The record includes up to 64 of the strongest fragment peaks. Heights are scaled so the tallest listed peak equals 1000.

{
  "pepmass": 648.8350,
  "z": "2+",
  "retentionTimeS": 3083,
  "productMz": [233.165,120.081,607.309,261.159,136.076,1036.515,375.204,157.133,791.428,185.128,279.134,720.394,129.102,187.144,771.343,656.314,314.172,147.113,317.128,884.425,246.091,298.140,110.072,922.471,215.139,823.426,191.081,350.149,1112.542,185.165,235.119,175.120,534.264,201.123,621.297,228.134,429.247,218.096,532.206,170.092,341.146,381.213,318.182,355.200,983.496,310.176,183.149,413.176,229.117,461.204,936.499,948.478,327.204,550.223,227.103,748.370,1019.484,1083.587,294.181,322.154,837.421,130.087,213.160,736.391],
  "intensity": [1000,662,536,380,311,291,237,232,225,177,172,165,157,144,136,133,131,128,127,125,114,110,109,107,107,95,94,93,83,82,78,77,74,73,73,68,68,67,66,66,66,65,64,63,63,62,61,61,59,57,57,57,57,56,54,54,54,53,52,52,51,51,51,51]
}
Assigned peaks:
- 120.081: imm(F)
- 129.102: y1-H2O
- 130.087: y1-NH3
- 136.076: imm(Y)
- 147.113: y1
- 157.133: internal AL-CO
- 185.128: internal AL
- 218.096: internal NM-CO
- 227.103: internal PE
- 228.134: internal IN
- 233.165: a2
- 246.091: internal NM
- 261.159: b2
- 298.140: internal PEA
- 310.176: y2
- 317.128: internal NMA
- 375.204: b3
- 381.213: y3
- 461.204: internal PEAY
- 607.309: y5
- 720.394: y6
- 791.428: y7
- 922.471: y8
- 1019.484: y9-NH3
- 1036.515: y9
Assignment: FINMALPEAYK (confidence 99%)
PTMs: none
Formula: C61H93N13O16S
Theoretical neutral mass: 1295.6584 Da
Bonds covered: 8 of 10
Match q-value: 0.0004
Observed mass: 1295.655 Da
Stretches of unproven order: F1-I2, P7-E8

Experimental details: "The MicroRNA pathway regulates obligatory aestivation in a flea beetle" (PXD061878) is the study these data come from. The sample originates from Psylliodes chrysocephalus. Sample details: material: whole body, adult females (pool of 4). Digestion was done with trypsin. Spectra from Q Exactive, fragmentation method HCD.